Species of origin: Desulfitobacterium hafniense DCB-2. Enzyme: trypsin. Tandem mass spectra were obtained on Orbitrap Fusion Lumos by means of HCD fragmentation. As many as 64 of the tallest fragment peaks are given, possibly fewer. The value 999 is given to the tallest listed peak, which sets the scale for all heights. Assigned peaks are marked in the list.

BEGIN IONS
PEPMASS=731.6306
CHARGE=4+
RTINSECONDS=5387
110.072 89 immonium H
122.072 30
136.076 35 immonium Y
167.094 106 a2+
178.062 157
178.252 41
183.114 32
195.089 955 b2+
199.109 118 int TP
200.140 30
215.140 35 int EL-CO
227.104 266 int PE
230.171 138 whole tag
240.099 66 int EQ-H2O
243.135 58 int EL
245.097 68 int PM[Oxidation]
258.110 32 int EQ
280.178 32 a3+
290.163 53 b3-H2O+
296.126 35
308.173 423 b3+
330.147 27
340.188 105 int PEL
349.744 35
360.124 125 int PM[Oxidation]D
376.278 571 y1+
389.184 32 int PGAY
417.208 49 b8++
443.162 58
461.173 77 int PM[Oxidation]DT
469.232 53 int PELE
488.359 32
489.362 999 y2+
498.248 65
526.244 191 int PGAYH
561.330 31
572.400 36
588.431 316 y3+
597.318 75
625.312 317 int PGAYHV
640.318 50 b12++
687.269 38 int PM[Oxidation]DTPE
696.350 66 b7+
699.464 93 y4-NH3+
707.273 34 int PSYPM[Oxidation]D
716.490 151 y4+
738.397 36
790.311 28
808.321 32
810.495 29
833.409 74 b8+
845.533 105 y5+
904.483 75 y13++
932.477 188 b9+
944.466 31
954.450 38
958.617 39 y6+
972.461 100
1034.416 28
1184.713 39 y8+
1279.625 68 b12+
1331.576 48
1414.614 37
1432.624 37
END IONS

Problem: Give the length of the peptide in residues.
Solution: 24 residues.

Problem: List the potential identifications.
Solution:
1) GHIPGAYHVPSYPM[Oxidation]DTPELEQVLK[TMT6plex] (0.85)
2) GHIPGAYHVPSYP[Oxidation]MDTPELEQVLK[TMT6plex] (0.10)